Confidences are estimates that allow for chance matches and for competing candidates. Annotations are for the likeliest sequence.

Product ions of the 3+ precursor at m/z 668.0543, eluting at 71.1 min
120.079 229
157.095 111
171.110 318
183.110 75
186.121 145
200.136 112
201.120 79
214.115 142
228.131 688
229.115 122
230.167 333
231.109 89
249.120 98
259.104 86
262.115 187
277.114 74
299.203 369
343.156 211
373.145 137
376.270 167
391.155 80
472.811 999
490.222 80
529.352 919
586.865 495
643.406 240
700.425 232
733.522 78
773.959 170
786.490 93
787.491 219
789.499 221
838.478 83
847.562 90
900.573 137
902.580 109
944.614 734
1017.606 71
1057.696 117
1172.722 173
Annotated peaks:
376.270	y_1 +K[TMT6plex]
733.522	y_2 +K[TMT6plex]
847.562	y_3 +N
944.614	y_4 +P
472.811	y_4++
1057.696	y_5 +L
529.352	y_5++
1172.722	y_6 +D
586.865	y_6++
643.406	y_7++ +I
700.425	y_8++ +N
773.959	y_9++ +F
838.478	y_10++ +E
171.110	b_2 +LG
228.131	b_3 +G
200.136	a_3
157.095	internal GV
201.120	internal VE-CO
214.115	internal GGV
229.115	internal VE
249.120	internal EF-CO
259.104	internal EF-H2O
262.115	internal FN
277.114	internal EF
343.156	internal NID
373.145	internal EFN-H2O
391.155	internal EFN
490.222	internal VEFN
120.079	F immonium
230.167	tag ion
Putative IDs: {"LGGVEFNIDLPNK[TMT6plex]K[TMT6plex]": "99%"}
PTMs: a TMT 6/10/11-plex tag on K13 and a TMT 6/10/11-plex tag on K14 | Theoretical neutral mass: 2001.1665 Da | Matched intensity: 83% | Backbone bonds with an ion: 12 of 13 | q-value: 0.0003 | From protein: Copper transport protein ATOX1 (Atox1, O08997) | Protein positions: 26-39 | Protein's organism: Mus musculus | Measured neutral mass: 2001.141 Da | Residues whose order the peaks leave open: L1-G2

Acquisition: Taxon: Mus musculus. The sample: run type: fraction series; material: striatum; mixed conditions: vehicle + L-dopa and sitagliptin + L-dopa; fraction: fraction 09. enzyme=trypsin. Spectra were recorded on Orbitrap Exploris 240 using HCD fragmentation.